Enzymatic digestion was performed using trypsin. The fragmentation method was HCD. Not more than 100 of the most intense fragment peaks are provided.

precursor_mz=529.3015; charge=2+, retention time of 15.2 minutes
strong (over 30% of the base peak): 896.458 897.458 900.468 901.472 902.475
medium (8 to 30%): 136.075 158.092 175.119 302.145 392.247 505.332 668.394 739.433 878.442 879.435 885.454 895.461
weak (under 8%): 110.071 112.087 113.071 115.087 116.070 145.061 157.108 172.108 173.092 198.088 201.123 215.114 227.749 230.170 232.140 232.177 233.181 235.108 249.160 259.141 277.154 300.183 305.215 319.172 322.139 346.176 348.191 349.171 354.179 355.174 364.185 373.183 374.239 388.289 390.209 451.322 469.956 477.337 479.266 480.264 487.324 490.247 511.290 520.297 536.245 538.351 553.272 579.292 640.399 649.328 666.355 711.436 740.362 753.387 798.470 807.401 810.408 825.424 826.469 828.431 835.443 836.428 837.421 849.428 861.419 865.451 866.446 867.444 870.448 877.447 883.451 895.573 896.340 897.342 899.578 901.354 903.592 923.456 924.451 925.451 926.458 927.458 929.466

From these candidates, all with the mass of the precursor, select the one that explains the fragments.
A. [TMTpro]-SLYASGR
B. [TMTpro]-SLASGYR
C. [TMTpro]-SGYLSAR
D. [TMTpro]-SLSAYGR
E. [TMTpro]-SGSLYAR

A

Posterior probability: 0.99
Assignments: [(112.09, "R-NH3 immonium"), (136.08, "Y immonium"), (157.11, "y1-H2O"), (158.09, "y1-NH3"), (175.12, "y1"), (215.11, "y2-NH3"), (232.14, "y2"), (302.15, "y3-NH3"), (305.22, "whole tag"), (319.17, "y3"), (322.14, "internal YAS"), (348.19, "internal LYA"), (373.18, "y4-NH3"), (390.21, "y4"), (392.25, "b1"), (477.34, "a2"), (487.32, "b2-H2O"), (505.33, "b2"), (520.30, "parent-H2O++"), (536.25, "y5-NH3"), (553.27, "y5"), (640.40, "a3"), (649.33, "y6-NH3"), (666.36, "y6"), (668.39, "b3"), (711.44, "a4"), (739.43, "b4"), (798.47, "a5"), (826.47, "b5")]